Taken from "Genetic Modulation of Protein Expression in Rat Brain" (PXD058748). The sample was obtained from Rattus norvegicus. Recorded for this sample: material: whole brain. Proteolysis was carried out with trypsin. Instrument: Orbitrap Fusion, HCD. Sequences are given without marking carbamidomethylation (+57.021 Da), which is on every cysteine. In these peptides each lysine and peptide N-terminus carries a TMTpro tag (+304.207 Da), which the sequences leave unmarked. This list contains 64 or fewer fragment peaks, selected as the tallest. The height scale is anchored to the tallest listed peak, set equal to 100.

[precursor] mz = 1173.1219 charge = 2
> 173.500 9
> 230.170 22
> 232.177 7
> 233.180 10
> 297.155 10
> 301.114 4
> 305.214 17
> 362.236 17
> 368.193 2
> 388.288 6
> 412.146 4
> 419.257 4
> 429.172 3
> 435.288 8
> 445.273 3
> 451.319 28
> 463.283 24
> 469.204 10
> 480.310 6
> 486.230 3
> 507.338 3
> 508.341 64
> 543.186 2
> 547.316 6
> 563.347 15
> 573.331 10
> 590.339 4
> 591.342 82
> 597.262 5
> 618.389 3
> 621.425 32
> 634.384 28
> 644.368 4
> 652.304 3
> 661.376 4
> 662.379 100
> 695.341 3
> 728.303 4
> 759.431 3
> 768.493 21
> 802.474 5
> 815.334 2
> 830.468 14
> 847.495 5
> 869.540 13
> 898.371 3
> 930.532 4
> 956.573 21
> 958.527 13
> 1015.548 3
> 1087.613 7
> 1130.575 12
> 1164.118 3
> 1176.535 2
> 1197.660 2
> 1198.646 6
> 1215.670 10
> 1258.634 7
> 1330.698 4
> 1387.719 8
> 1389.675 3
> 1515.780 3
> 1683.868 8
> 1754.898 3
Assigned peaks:
mz,ion
662.38,b4
591.34,b3
508.34,y2
621.43,y3
451.32,y1
634.38,a4
463.28,b2
768.49,y4
956.57,y6
362.24,b1
305.21,whole tag
563.35,a3
830.47,b6
958.53,b7
869.54,y5
1130.58,b9
297.16,internal QAP
469.20,internal PAQGD
1215.67,y8
573.33,b3-H2O
1683.87,y13
1387.72,y10
435.29,a2
1258.63,b10
1087.61,y7
1198.65,y8-NH3
597.26,internal PAQGDQ
802.47,a6
301.11,internal QGD
930.53,a7
1330.70,y9
644.37,b4-H2O
1015.55,b8
445.27,b2-H2O
759.43,b5
1515.78,y11
1164.12,p-H2O^2
1389.68,b11
1754.90,y14
429.17,internal QGDQ
1197.66,y8-H2O
368.19,internal QAPA
Top candidate: GTQAPAQGDQMSTFLGK
Match confidence: 0.99
Calculated monoisotopic mass: 2344.2342 Da | Precursor mass error: -2.1 ppm | Backbone bonds with an ion: 16 of 16 | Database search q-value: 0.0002 | Source protein: Solute carrier family 25 member 25 (Slc25a25, A0A8I6AFK8) | Location: 31-47 | Organism: Rattus norvegicus | Precursor neutral mass: 2344.229 Da | Order taken from the database: none